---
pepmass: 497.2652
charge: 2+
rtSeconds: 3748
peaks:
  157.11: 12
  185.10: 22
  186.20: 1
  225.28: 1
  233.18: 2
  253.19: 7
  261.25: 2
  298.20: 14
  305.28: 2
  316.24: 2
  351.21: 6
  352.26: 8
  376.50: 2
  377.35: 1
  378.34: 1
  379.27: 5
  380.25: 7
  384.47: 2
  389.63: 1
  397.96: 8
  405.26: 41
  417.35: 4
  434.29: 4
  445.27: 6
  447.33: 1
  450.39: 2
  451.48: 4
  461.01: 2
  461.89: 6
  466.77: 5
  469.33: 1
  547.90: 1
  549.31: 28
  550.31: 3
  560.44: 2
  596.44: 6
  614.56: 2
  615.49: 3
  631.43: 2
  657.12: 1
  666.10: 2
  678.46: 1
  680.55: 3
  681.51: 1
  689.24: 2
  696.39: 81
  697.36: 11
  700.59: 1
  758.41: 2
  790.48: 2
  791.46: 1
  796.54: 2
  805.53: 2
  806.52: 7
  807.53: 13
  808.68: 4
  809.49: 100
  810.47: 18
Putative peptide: ALLFDETGK (confidence 0.99)
Modifications: none | Chemical formula: C45H72N10O15 | Theoretical neutral mass: 992.5179 Da | Explained intensity: 71% | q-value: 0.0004 | Neutral mass: 992.516 Da
Annotation: a2 (157.11), b2 (185.10), b3 (298.20), y7 2+ (405.26), y4 (434.29), b4 (445.27), y8 2+ (461.89), y5 (549.31), y5 iso1 (550.31), y6 (696.39), y6 iso1 (697.36), y7 (809.49), y7 iso1 (810.47)

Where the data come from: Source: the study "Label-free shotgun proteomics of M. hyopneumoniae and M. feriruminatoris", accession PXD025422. Species in the dataset: Mesomycoplasma hyopneumoniae 232 and Mycoplasma feriruminatoris. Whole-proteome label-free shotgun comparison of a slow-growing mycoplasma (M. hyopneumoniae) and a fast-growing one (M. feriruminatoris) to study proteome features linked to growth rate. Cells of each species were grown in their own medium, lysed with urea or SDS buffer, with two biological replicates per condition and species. Sample details: strain: 232; material: cells; medium: Hayflick medium without glucose with 0.5% sodium pyruvate; time: 48 h growth. The digesting enzyme was trypsin. The instrument in this experiment was LTQ Orbitrap Velos; ions were fragmented by CID. Fragment m/z values are accurate only to about 0.5.